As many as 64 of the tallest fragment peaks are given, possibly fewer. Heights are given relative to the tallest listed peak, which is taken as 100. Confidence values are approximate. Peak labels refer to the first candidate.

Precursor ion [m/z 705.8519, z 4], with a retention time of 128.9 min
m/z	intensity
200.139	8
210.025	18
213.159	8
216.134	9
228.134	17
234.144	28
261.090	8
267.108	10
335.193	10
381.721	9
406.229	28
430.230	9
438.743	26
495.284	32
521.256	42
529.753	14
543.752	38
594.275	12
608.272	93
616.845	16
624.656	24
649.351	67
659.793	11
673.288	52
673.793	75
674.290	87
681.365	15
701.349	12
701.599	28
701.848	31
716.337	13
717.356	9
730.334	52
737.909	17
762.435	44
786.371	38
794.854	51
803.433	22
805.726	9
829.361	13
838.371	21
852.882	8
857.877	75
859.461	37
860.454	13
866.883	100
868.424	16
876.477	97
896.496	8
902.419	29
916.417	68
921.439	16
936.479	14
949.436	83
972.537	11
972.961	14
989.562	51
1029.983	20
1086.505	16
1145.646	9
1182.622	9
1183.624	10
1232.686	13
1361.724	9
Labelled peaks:
234.14  y(2) +SK
335.19  y(3) +T
406.23  y(4) +A
521.26  y(5) +D
649.35  y(6) +K
762.44  y(7) +L
381.72  y(7)^2+
876.48  y(8) +N
438.74  y(8)^2+
989.56  y(9) +I
495.28  y(9)^2+
1145.65  y(11) +GV
1232.69  y(12) +S
616.85  y(12)^2+
1361.72  y(13) +E
681.37  y(13)^2+
737.91  y(14)^2+ +I
803.43  y(15)^2+ +M
936.48  y(17)^2+ +HE
624.66  y(17)^3+
673.29  b(6)
786.37  b(7) +L
949.44  b(8) +Y
1086.51  b(9) +H
543.75  b(9)^2+
608.27  b(10)^2+ +E
673.79  b(11)^2+ +M
730.33  b(12)^2+ +I
794.85  b(13)^2+ +E
838.37  b(14)^2+ +S
866.88  b(15)^2+ +G
916.42  b(16)^2+ +V
972.96  b(17)^2+ +I
1029.98  b(18)^2+ +N
805.73  b(21)^3+ +LKD
216.13  y(2)-H2O
430.23  y(8)-NH3^2+
972.54  y(9)-NH3
829.36  b(14)-H2O^2+
857.88  b(15)-H2O^2+
921.44  a(8)
701.35  p-H2O^4+
701.60  p-NH3^4+
200.14  int. IN-CO
213.16  int. VI
228.13  int. IN
261.09  int. EM
267.11  int. HE
674.29  b(11)^2+ M+1
701.85  p-NH3^4+ M+1
Peptide: TREGNDLYHEMIESGVINLKDATSK
Certainty: very high, 99%
Modified residues: none | Precursor mass error: +0.9 ppm | Matched intensity: 89% | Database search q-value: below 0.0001 | Stretches of unproven order: T1-D6, S24-K25

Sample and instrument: Species listed for the study: Homo sapiens and Mus musculus. Enzyme used for proteolysis: trypsin. The spectra were recorded on Q Exactive.